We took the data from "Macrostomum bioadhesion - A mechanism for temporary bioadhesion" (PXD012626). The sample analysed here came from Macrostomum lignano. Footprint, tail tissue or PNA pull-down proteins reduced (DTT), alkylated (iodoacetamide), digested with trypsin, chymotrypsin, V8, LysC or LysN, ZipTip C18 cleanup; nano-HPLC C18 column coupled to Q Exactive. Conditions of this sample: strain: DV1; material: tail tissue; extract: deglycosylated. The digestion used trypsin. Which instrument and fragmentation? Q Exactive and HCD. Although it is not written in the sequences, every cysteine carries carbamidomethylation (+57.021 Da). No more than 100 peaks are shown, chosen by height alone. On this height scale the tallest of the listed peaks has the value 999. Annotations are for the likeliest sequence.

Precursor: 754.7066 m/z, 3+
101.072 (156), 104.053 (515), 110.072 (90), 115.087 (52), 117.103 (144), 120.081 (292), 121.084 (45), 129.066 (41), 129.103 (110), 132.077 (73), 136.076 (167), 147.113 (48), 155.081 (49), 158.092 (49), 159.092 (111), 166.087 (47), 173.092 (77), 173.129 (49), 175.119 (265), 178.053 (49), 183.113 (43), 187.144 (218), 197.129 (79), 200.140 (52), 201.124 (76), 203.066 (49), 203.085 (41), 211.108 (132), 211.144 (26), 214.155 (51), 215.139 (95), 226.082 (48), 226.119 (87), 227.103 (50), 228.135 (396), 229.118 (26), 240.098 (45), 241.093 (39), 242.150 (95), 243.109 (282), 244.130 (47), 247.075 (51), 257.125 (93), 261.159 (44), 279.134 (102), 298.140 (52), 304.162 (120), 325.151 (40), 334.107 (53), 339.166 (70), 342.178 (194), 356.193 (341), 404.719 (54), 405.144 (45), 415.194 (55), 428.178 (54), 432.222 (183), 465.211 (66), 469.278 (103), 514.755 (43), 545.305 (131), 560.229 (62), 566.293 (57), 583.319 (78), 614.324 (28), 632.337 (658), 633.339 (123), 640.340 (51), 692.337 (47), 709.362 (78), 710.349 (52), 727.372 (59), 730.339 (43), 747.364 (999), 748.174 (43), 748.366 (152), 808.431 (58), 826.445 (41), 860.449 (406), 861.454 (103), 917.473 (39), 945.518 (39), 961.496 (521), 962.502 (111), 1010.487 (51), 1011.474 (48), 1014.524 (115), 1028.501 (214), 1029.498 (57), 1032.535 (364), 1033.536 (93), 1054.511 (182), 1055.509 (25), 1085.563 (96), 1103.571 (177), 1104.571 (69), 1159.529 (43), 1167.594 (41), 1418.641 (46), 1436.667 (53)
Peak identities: Imm-Q = 101.072; Imm-M = 104.053; int. AT-H2O = 155.081; y_1-NH3+ = 158.092; int. AT = 173.092; int. SL-CO = 173.129; y_1+ = 175.119; int. SL-H2O = 183.113; int. TI-CO = 187.144; int. TI-H2O = 197.129; a_2+ = 200.140; int. SL = 201.124; int. SD = 203.066; int. MA = 203.085; b_2-NH3+ = 211.108; int. QL-CO = 214.155; int. TI = 215.139; int. GSV-H2O = 226.119; b_2+ = 228.135; int. ID = 229.118; int. QL = 242.150; int. GSV = 244.130; int. DM = 247.075; int. QQ = 257.125; y_2+ = 304.162; int. SDM = 334.107; b_3-NH3+ = 339.166; b_3+ = 356.193; int. SDMA = 405.144; y_3-NH3+ = 415.194; y_3+ = 432.222; b_4+ = 469.278; y_4+ = 545.305; b_5-NH3+ = 566.293; b_5+ = 583.319; y_5-H2O+ = 614.324; y_5+ = 632.337; y_5+ 13C = 633.339; b_6+ = 640.340; b_7-H2O+ = 709.362; b_7-NH3+ = 710.349; b_7+ = 727.372; y_6-NH3+ = 730.339; y_6+ = 747.364; y_6+ 13C = 748.366; b_8-H2O+ = 808.431; b_8+ = 826.445; y_7+ = 860.449; y_7+ 13C = 861.454; y_8+ = 961.496; y_8+ 13C = 962.502; b_10-H2O+ = 1010.487; b_10-NH3+ = 1011.474; y_9-H2O+ = 1014.524; b_10+ = 1028.501; b_10+ 13C = 1029.498; y_9+ = 1032.535; y_9+ 13C = 1033.536; y_10-H2O+ = 1085.563; y_10+ = 1103.571; y_10+ 13C = 1104.571; y_13+ = 1436.667
Peptide candidates:
#1 VQQLNGSVSDMAATIDSLQER	99%
PTMs: none
Molecular formula: C92H156N28O36S
Calculated monoisotopic mass: 2261.0958 Da
Mass error: +1.0 ppm
Precursor neutral mass: 2261.098 Da